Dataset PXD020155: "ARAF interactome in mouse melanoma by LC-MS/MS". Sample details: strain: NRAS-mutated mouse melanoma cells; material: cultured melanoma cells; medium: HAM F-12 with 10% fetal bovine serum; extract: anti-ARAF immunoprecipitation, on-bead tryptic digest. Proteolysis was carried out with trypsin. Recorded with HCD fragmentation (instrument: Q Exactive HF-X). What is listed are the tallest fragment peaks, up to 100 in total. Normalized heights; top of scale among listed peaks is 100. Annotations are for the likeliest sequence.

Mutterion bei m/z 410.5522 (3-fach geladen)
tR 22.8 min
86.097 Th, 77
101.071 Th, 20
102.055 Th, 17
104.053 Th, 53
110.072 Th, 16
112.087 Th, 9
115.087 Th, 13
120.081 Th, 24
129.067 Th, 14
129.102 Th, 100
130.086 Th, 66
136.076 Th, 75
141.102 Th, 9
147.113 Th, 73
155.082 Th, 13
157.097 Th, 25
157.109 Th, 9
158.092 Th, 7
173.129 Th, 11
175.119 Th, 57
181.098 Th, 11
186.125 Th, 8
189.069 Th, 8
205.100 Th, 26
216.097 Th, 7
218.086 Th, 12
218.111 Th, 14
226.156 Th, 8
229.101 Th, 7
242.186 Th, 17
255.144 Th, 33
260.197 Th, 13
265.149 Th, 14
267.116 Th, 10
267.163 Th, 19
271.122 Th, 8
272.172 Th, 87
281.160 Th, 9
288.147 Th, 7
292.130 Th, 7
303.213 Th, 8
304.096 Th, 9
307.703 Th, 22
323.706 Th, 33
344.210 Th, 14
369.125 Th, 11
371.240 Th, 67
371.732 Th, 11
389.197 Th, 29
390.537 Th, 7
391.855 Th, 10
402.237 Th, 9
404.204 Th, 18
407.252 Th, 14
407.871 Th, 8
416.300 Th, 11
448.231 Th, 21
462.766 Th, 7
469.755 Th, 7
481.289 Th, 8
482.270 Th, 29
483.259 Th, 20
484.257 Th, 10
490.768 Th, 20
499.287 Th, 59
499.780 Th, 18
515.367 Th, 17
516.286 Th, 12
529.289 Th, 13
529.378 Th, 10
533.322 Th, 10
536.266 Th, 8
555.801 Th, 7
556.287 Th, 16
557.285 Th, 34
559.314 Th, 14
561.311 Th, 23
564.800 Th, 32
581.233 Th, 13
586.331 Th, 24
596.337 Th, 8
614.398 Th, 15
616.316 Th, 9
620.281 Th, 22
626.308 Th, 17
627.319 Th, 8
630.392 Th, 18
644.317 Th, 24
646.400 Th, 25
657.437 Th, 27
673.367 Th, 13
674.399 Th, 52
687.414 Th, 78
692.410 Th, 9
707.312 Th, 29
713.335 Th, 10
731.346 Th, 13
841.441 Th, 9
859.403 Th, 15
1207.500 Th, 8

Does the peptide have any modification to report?
None.

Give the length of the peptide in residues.
11 residues in total.

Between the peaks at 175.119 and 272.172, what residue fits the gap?
The residue matching the gap of 97.053 is proline (P), residue mass 97.053.

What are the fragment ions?
  272.172 y2
  371.240 y3
  175.119 y1
  104.053 Imm-M
  557.285 b5
  255.144 y2-NH3
  564.800 y10^2+
  482.270 y4-NH3
  389.197 b3
  205.100 a2
  644.317 b6
  586.331 y5
  490.768 y9-NH3^2+
  101.071 Imm-Q
  626.308 b6-H2O
  556.287 y10-NH3^2+
  859.403 b8
  529.289 a5
  731.346 b7
  673.367 y6
  713.335 b7-H2O
  112.087 Imm-R-NH3
  157.109 y1-H2O
  481.289 y4-H2O
  186.125 y3^2+
  555.801 y10-H2O^2+
  158.092 y1-NH3

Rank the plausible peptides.
TMRPASSQVPR (0.99)

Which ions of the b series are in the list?
b3, b5, b6, b7 and b8.